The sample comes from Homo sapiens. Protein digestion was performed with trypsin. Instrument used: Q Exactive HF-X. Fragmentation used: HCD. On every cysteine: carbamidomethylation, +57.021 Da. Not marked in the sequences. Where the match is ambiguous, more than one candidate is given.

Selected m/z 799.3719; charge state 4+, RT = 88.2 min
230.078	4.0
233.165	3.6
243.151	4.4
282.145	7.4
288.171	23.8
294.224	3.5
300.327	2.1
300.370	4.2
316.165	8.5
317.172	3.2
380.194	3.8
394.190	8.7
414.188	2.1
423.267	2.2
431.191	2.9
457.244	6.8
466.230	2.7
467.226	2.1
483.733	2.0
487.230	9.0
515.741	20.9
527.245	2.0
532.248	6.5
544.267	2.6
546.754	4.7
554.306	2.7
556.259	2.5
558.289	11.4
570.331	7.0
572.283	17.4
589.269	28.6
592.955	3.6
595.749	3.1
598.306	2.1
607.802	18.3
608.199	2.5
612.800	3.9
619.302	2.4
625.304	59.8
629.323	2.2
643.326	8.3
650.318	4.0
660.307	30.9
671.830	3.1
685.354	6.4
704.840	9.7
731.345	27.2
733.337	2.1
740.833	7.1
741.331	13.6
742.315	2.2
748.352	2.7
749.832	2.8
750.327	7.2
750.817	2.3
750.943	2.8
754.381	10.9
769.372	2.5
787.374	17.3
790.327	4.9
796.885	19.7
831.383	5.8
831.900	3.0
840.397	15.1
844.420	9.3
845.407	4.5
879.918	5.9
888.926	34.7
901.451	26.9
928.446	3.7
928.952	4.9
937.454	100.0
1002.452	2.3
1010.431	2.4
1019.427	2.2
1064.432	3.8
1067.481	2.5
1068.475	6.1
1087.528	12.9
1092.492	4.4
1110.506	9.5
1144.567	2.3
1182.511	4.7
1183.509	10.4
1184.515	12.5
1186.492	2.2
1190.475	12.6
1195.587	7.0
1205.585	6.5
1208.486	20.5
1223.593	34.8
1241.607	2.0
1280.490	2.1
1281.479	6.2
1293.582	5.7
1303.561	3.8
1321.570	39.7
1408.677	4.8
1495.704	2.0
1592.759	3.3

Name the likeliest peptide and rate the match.
KGDGVLDS[+79.9663]PDSGLPPSPSPSHWGLAAGGGGGER [99%]

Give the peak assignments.
937.454 y20(2+) | 625.304 y20(3+) | 1321.570 b13 | 1223.593 b13-H3PO4 | 888.926 y19(2+) | 660.307 y8 | 589.269 y7 | 731.345 y9 | 901.451 y11 | 1208.486 b12 | 796.885 y17(2+) | 840.397 y18(2+) | 1087.528 y12 | 1190.475 b12-H2O | 754.381 b8-H3PO4 | 704.840 y15(2+) | 1110.506 b12-H3PO4 | 282.145 internal-PPS | 570.331 b6 | 457.244 b5 | 532.248 y6 | 685.354 b7 | 879.918 y19-H2O(2+) | 1293.582 a13 | 928.952 y20-H2O(2+)+i | 1408.677 y15 | 230.078 internal-GDG | 612.800 y13(2+) | 1303.561 b13-H2O | 1064.432 b10 | 928.446 y20-H2O(2+) | 592.955 y19(3+) | 1592.759 y17 | 749.832 b15-NH3(2+) | 466.230 internal-PPSPS | 748.352 y16(2+) | 544.267 y12(2+) | 1495.704 y16 | 527.245 b11-H3PO4(2+) | 483.733 b10-H3PO4(2+)

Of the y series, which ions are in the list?
y6, y7, y8, y9, y11, y12, y13, y15, y16, y17, y18, y19 and y20.

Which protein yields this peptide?
Refilin-B (RFLNB, Q8N5W9), residues 19 to 51.

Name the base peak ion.
The ion at m/z 937.454 is y20(2+), corresponding to the last 20 residues (PPSPSPSHWGLAAGGGGGER), charge 2+.